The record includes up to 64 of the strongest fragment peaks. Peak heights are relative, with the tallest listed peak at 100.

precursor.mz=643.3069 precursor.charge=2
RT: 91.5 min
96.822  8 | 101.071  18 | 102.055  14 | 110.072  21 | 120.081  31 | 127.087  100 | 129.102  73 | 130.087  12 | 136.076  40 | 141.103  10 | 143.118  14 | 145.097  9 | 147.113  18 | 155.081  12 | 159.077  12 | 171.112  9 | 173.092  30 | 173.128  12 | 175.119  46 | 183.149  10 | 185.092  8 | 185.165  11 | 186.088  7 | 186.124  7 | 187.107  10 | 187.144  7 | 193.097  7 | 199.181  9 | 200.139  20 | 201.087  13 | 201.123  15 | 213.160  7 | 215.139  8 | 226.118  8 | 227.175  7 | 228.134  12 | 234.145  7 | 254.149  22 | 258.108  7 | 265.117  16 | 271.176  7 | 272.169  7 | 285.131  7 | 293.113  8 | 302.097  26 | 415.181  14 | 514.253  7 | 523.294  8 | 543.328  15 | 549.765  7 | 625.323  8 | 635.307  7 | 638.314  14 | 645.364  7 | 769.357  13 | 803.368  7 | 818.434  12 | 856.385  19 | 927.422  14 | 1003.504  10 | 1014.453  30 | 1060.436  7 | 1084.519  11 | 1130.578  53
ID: ATVSASMN(+0.98)AAFSK (98%)
Formula: C54H88N14O20S
Calculated mass: 1284.6020 Da
Matched intensity: 30%
Bond coverage: 8 of 12
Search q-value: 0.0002
Precursor neutral mass: 1284.599 Da
Fragment assignments: 147.113 -> y1, 234.145 -> y2, 638.314 -> y6, 769.357 -> y7, 856.385 -> y8, 927.422 -> y9, 1014.453 -> y10, 173.092 -> b2, 129.102 -> y1-H2O, 130.087 -> y1-NH3, 155.081 -> b2-H2O, 254.149 -> b3-H2O, 145.097 -> a2, 258.108 -> int. N(+0.98)AA, 120.081 -> imm. F

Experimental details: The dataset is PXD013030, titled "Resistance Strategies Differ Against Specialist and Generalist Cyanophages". Sample details: organism: Synechococcus; treatment: cyanophage infection. Proteolysis: trypsin. Acquired on Q Exactive with HCD.